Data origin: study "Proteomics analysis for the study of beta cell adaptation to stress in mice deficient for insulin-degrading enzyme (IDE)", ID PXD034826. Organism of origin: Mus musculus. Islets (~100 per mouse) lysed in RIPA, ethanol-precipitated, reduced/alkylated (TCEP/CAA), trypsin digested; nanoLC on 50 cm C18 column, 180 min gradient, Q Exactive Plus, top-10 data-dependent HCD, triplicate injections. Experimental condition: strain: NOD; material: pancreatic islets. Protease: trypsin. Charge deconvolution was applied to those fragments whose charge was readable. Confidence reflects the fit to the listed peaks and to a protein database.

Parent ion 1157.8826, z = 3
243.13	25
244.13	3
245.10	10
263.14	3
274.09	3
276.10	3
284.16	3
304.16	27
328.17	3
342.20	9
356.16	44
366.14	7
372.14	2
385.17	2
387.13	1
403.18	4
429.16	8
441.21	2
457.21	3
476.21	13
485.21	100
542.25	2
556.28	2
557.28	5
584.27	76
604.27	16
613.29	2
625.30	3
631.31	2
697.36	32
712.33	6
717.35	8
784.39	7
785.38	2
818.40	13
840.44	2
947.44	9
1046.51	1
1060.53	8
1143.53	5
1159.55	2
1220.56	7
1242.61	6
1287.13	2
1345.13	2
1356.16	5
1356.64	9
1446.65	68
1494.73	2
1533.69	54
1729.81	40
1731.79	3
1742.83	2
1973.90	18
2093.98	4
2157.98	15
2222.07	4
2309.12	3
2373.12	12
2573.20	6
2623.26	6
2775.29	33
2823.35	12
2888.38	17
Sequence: C[+39.9949]VLEVISDSLSKPSP[+15.9949]MPVSPEC[+57.0215]LETLQGDER (long shot, 35%); alternatively C[+39.9949]VLEVISDSLSKPSPM[+15.9949]PVSPEC[+57.0215]LETLQGDER (long shot, 30%)
Same sequence; the site is what is uncertain.
Fragment assignments (first sequence):
m/z 243.13: int. LE
m/z 245.10: int. P[+15.9949]M
m/z 284.16: int. PVS
m/z 304.16: y_2
m/z 328.17: a_3
m/z 342.20: int. VLE
m/z 356.16: b_3
m/z 387.13: int. PEC[+57.0215]
m/z 403.18: int. ISDS
m/z 441.21: int. P[+15.9949]MPV
m/z 457.21: a_4
m/z 476.21: y_4
m/z 485.21: b_4
m/z 556.28: a_5
m/z 584.27: b_5
m/z 604.27: y_5
m/z 625.30: int. PSP[+15.9949]MPV
m/z 697.36: b_6
m/z 717.35: y_6
m/z 784.39: b_7
m/z 818.40: y_7
m/z 947.44: y_8
m/z 1060.53: y_9
m/z 1143.53: y_20++
m/z 1220.56: y_10
m/z 1446.65: y_12
m/z 1533.69: y_13
m/z 1729.81: y_15
m/z 1742.83: b_16
m/z 1973.90: y_17
m/z 2157.98: y_19
m/z 2373.12: y_21
m/z 2573.20: y_23
m/z 2775.29: y_25
m/z 2888.38: y_26